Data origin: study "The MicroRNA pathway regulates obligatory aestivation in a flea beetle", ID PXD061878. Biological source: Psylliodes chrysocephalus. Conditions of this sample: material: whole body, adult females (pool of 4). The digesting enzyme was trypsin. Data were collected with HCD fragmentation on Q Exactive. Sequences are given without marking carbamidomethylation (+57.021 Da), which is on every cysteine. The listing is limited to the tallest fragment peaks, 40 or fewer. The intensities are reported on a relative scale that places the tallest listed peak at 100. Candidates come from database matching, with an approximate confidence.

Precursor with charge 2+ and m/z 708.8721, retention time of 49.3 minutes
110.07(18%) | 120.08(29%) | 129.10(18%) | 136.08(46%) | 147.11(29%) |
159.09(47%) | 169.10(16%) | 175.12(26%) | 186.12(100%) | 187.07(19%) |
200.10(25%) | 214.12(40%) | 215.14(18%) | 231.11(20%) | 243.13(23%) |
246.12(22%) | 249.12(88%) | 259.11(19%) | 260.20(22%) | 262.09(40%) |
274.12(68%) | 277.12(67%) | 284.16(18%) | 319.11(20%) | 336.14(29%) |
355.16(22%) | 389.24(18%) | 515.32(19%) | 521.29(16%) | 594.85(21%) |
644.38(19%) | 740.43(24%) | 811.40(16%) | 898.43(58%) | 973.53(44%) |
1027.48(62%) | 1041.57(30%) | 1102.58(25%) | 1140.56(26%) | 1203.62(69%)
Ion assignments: 175.12 y1+, 186.12 a2+, 214.12 b2+, 644.38 y5+, 740.43 y6-NH3+, 973.53 y8+, 1102.58 y9+, 1203.62 y10+
Assignment: NVTESEIEQLVR (secure)
Modifications: none | Formula: C59H101N17O23 | Error: +2.8 ppm | Matched intensity: 26% | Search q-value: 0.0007 | Source protein: Firefly luciferase (PSYICH_LOCUS1123, A0A9P0G7H3) | Position in protein: 490-501 | Organism: Psylliodes chrysocephalus | Observed mass: 1415.730 Da | Order not shown by the fragments: N1-V2, S5-I7, E8-V11
Probable second peptide in the scan: EFIESCYVELK (2+, m/z 708.84): 147.11 y1+, 260.20 y2+, 277.12 b2+, 389.24 y3+, 811.40 y6+, 898.43 y7+, 1027.48 y8+, 1140.56 y9+